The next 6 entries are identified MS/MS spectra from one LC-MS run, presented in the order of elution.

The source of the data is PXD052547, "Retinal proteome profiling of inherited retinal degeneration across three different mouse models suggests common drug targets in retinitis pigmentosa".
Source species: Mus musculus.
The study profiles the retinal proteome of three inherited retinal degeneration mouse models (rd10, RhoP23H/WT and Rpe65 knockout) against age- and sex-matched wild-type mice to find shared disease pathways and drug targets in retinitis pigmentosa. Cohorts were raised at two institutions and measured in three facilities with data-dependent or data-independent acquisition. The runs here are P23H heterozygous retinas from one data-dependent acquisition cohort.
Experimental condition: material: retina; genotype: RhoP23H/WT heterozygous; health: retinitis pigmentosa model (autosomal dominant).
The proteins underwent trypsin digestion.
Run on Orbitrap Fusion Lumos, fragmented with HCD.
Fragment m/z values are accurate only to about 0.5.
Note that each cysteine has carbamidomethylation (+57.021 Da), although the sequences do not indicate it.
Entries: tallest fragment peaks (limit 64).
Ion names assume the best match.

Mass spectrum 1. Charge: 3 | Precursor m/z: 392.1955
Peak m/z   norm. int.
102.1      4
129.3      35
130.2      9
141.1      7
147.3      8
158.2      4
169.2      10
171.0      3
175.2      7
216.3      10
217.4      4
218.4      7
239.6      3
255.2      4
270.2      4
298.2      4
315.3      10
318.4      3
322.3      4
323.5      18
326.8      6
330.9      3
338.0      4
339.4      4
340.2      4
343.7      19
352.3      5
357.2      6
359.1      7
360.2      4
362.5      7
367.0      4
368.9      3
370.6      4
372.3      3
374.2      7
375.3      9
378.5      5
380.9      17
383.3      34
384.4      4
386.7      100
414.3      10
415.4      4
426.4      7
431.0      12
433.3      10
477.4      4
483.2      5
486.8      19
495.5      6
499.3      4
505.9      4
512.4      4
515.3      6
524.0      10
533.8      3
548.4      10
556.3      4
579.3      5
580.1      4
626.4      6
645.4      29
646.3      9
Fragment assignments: 147.3: y1 +K | 433.3: y4 +SQA | 548.4: y5 +D | 645.4: y6 +P | 323.5: y6²⁺ | 431.0: y8²⁺ +SK | 524.0: y10²⁺ +GE | 315.3: b3 +QGE | 129.3: y1-H2O | 169.2: b2-NH3 | 386.7: parent-H2O³⁺ | 646.3: y6+i
Best candidate: QGESKPDSQAK (prob. 99%)
Elemental formula: C47H79N15O20
Mass error: +1.8 ppm

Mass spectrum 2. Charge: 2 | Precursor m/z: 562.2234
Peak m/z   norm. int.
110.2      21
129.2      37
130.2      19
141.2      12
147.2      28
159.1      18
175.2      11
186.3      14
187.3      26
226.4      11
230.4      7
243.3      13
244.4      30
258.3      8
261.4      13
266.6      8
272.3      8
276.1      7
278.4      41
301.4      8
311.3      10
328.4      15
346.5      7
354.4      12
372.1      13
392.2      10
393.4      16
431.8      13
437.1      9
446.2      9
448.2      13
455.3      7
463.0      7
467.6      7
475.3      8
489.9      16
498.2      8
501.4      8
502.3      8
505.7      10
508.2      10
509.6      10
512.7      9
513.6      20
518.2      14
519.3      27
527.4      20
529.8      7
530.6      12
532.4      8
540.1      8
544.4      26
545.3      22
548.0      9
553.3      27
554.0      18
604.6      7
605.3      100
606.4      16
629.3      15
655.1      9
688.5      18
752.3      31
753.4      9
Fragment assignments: 147.2: y1 +K | 278.4: y2 +M | 393.4: y3 +D | 508.2: y4 +D | 605.3: y5 +P | 752.3: y6 +M[Oxidation] | 187.3: b2 +AD | 244.4: b3 +G | 372.1: b4 +Q | 519.3: b5 +M[Oxidation] | 129.2: y1-H2O | 226.4: b3-H2O | 354.4: b4-H2O | 501.4: b5-H2O | 502.3: b5-NH3 | 159.1: a2 | 553.3: parent-H2O²⁺ | 606.4: y5+i | 753.4: y6+i
Best candidate: ADGQM[Oxidation]PDDMK (prob. 99%)
Elemental formula: C43H70N12O19S2
Mass error: +0.1 ppm

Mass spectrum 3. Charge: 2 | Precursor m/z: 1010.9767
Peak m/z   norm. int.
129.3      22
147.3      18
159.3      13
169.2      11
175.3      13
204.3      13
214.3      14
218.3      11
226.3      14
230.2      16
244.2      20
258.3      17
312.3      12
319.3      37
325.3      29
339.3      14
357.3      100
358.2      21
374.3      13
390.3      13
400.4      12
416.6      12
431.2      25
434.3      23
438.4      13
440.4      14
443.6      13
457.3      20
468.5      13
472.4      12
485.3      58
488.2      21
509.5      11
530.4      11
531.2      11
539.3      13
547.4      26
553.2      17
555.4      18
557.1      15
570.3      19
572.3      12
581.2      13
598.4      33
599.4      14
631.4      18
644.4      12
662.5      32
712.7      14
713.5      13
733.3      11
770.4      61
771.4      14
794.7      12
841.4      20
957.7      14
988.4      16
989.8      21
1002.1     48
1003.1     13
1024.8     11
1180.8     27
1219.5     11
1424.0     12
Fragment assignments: 147.3: y1 +K | 218.3: y2 +A | 319.3: y3 +T | 434.3: y4 +D | 547.4: y5 +L | 662.5: y6 +D | 1024.8: y9 +SFQ | 1180.8: y11 +GV | 258.3: b2 +CP | 357.3: b3 +V | 485.3: b4 +Q | 598.4: b5 +L | 841.4: b7 +NE | 129.3: y1-H2O | 339.3: b3-H2O | 230.2: a2 | 457.3: a4 | 712.7: y13²⁺ or b6 | 1002.1: parent-H2O²⁺ | 358.2: b3+i | 599.4: b5+i
Best candidate: CPVQLNEGVSFQDLDTAK (prob. 90%)
Elemental formula: C86H137N23O31S
Mass error: -9.1 ppm

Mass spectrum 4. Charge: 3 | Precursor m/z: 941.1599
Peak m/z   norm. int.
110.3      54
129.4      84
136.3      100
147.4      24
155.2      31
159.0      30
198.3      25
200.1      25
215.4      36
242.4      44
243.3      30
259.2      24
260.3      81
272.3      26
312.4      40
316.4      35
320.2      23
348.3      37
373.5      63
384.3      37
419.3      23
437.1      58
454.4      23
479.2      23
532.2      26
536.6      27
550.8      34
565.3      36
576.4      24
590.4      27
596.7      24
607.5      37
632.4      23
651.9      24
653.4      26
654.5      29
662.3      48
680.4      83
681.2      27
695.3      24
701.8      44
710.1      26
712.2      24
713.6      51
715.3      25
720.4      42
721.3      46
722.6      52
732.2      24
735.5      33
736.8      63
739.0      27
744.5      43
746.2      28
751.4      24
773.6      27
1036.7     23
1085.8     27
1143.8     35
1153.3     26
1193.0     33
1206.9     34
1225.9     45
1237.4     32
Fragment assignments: 147.4: y1 +K | 260.3: y2 +L | 373.5: y3 +I | 536.6: y4 +Y | 607.5: y5 +A | 720.4: y6 +I | 1193.0: y23²⁺ | 437.1: b4 | 565.3: b5 +K | 680.4: b6 +D | 736.8: b14²⁺ | 1143.8: b23²⁺ | 590.4: y5-NH3 | 419.3: b4-H2O | 662.3: b6-H2O | 751.4: a7 | 110.3: Imm-H | 136.3: Imm-Y | 681.2: b6+i
Best candidate: YSADKDVVVLTSGHTGGVAEDIAYILK (prob. 90%)
Elemental formula: C126H201N31O42
Mass error: +1.2 ppm

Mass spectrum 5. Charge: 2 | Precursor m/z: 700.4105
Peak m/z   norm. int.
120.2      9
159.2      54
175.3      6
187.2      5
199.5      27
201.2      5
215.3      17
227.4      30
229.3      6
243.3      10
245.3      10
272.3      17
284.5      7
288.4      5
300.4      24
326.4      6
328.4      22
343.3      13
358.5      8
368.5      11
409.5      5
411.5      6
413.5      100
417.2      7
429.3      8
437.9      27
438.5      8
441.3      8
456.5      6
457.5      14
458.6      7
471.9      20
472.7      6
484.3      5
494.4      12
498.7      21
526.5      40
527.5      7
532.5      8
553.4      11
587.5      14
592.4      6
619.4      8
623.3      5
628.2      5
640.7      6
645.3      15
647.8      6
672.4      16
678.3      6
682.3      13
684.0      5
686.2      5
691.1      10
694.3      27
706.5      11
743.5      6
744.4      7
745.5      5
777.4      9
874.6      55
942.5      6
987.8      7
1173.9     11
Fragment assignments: 175.3: y1 +R | 343.3: y3 +PA | 456.5: y4 +L | 619.4: y5 +Y | 706.5: y6 +S | 874.6: y8 +PA | 437.9: y8²⁺ | 987.8: y9 +L | 494.4: y9²⁺ | 1173.9: y10 +W | 587.5: y10²⁺ | 227.4: b2 +LL | 413.5: b3 +W | 526.5: b4 +L | 229.3: y2-NH3 | 326.4: y3-NH3 | 159.2: Imm-W | 527.5: b4+i
Best candidate: LLWLPASYLPAR (prob. 99%)
Elemental formula: C69H106N16O15
Mass error: +2.9 ppm

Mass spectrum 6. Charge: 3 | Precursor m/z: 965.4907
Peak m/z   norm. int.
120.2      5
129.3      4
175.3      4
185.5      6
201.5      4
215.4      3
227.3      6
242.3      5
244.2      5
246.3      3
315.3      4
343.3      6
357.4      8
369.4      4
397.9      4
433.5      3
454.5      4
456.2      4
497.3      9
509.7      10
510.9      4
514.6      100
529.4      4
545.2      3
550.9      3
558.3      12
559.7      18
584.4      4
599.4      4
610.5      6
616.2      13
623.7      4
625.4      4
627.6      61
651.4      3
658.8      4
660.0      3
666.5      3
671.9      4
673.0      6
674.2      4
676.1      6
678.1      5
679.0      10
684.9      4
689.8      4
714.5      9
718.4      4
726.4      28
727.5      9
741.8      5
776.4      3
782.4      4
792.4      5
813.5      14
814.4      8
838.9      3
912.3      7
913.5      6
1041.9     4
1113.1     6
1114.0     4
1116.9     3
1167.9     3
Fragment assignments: 175.3: y1 +R | 514.6: y4 +PQN | 627.6: y5 +L | 726.4: y6 +V | 813.5: y7 +S | 244.2: b2 +DK | 315.3: b3 +A | 558.3: b6 +SGV | 718.4: b7 +C | 497.3: y4-NH3 | 120.2: Imm-F | 727.5: y6+i | 814.4: y7+i
Best candidate: DKASGVCIDSESFLTTASIVSVLPQNR (prob. 99%)
Elemental formula: C123H204N34O44S
Mass error: +0.4 ppm